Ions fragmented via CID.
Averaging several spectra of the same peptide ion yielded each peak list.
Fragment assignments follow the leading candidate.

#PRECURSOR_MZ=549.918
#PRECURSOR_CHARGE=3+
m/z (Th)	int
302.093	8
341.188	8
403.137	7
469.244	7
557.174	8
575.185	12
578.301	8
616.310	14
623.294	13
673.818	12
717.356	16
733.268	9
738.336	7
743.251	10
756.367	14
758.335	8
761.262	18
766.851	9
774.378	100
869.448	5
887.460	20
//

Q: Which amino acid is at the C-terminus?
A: K, lysine.

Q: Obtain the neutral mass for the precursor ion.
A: 1646.732 Da, obtained as 3 × (m/z − 1.00728).

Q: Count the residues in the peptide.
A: The peptide has 15 residues.

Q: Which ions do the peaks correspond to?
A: 341.188 -> y3 +GHK, 469.244 -> y4 +Q, 616.310 -> y5 +F, 717.356 -> y6 +T, 774.378 -> y7 +G, 887.460 -> y8 +I, 623.294 -> y11(2+) +GDW, 673.818 -> y12(2+) +T, 738.336 -> y13(2+) +E, 766.851 -> y14(2+) +G, 302.093 -> b3 +N[+0.9840]GE, 403.137 -> b4 +T, 575.185 -> b6 +GD, 761.262 -> b7 +W, 756.367 -> y7-18, 869.448 -> y8-18, 758.335 -> y14-17(2+), 557.174 -> b6-18, 743.251 -> b7-18, 733.268 -> a7

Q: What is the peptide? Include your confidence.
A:
#1 N[+0.9840]GETGDWIGTFQGHK: 99%